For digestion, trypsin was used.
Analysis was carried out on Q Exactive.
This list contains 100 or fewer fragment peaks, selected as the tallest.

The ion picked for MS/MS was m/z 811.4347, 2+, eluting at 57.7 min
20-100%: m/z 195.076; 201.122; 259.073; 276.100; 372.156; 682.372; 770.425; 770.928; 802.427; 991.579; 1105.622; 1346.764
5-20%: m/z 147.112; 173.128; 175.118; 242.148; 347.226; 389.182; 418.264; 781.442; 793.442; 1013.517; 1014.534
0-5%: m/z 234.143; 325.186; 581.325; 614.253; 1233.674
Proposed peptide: QM(ox)LQNPLVTYASIK, confident
Mods: oxidation on M2 | Calculated monoisotopic mass: 1620.8545 Da | Matched intensity: 80% | Neutral mass: 1620.855 Da
Peak identities:
  991.579 y9
  1105.622 y10
  802.427 precursor-H2O 2+
  682.372 y6
  259.073 b2-NH3
  276.100 b2
  372.156 b3-NH3
  1346.764 y12
  201.122 int. VT
  389.182 b3
  418.264 y4
  173.128 int. VT-CO
  242.148 int. LQ
  781.442 y7
  147.112 y1
  347.226 y3
  581.325 y5
  614.253 b5-NH3
  1233.674 y11
  325.186 b3-CH4SO